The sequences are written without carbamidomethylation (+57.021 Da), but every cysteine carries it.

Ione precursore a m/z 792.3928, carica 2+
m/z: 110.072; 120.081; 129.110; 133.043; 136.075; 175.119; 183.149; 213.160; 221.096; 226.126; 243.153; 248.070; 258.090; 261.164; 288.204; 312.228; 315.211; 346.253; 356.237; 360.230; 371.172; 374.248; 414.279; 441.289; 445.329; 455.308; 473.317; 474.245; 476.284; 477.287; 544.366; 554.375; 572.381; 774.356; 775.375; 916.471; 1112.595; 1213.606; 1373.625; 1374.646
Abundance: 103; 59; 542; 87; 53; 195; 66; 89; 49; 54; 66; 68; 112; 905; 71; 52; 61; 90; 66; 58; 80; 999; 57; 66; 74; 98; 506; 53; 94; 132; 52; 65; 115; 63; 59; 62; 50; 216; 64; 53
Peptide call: LPCPAEGEAELELR
Reliability: 0.90
Modifications: only the fixed ones | Calculated mass: 1582.7661 Da | Error: +3.1 ppm | Bond coverage: 5 of 13 | Taxon: Homo sapiens | Residues the ladder does not order: L1-P2, P4-E6, G7-E12
Peak annotations:
m/z 133.043: imm. C(cam)
m/z 175.119: y1
m/z 183.149: a2
m/z 288.204: y2
m/z 371.172: b3
m/z 916.471: y8
m/z 1213.606: y11
m/z 1373.625: y12

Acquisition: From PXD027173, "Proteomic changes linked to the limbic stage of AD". Sample: Homo sapiens. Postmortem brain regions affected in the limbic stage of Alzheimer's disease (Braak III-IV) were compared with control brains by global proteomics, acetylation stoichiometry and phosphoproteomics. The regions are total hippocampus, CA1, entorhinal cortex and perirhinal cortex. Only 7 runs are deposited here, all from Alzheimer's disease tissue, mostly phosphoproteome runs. Sample conditions: material: brain tissue, entorhinal cortex; clinical group: Alzheimer's disease (Braak stage III-IV); extract: NAS-d3 chemical acetylation, unenriched peptides (global proteome and acetylome). The digestion used trypsin. Acquisition: HCD on Q Exactive HF.